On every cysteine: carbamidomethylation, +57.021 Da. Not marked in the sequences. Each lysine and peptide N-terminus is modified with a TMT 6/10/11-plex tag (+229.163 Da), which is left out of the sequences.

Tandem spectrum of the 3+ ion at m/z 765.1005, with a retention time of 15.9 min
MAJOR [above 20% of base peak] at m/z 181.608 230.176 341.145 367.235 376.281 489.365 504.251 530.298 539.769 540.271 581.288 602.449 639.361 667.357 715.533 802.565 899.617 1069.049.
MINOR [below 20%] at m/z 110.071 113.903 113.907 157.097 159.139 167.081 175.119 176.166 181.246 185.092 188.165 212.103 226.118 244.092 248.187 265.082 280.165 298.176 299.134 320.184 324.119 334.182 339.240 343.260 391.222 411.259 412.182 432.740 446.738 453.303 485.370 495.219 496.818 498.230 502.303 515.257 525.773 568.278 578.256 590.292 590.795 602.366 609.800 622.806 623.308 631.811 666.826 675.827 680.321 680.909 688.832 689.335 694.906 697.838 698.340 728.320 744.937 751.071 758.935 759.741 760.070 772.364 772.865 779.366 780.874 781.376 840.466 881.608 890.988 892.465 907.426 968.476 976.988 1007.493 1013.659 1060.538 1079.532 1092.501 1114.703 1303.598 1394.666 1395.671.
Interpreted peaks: y1 +K 376.281, y2 +L 489.365, y3 +L 602.449, y4 +L 715.533, y5 +S 802.565, y6 +P 899.617, y7 +N 1013.659, y8 +T 1114.703, b1 +H 367.235, b2 +Y 530.298, b3 +H 667.357, b3^2+ 334.182, b5 +PQ 892.465, b5^2+ 446.738, b6 +D 1007.493, b6^2+ 504.251, b7^2+ +A 539.769, b8^2+ +T 590.292, b10 +TN 1394.666, b10^2+ 697.838, y6-H2O 881.608, b7-H2O 1060.538, b8-H2O^2+ 581.288, b9-H2O^2+ 631.811, b10-H2O^2+ 688.832, b10-NH3^2+ 689.335, b12-H2O^2+ 780.874, b12-NH3^2+ 781.376, a1 339.240, a2 502.303, a3 639.361, int PS-CO 157.097, int PS-H2O 167.081, int PS 185.092, int NP 212.103, int PQ 226.118, int QD 244.092, int PSL-H2O 280.165, int PSL 298.176, int NPS 299.134, int PQD 341.145, int PQDA 412.182, H immonium 110.071, b7^2+ isotope 540.271, b8^2+ isotope 590.795, b10^2+ isotope 698.340, b10 isotope 1395.671
Possible identities:
1. HYHPQDATTNPSLLLK | 0.99
Calculated mass: 2292.2632 Da; Precursor mass error: +7.2 ppm; Intensity explained: 68%; Bond coverage: 14 of 15; Precursor neutral mass: 2292.280 Da; Order not fixed by the main ion series: P4-Q5

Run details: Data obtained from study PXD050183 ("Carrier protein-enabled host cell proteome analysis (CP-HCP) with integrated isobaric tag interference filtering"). Species of origin: Escherichia coli. Experimental condition: strain: DH5-alpha; material: cell lysate digest; medium: LB broth. The protein sample was treated with trypsin for digestion. Recorded with HCD fragmentation (instrument: Orbitrap Fusion).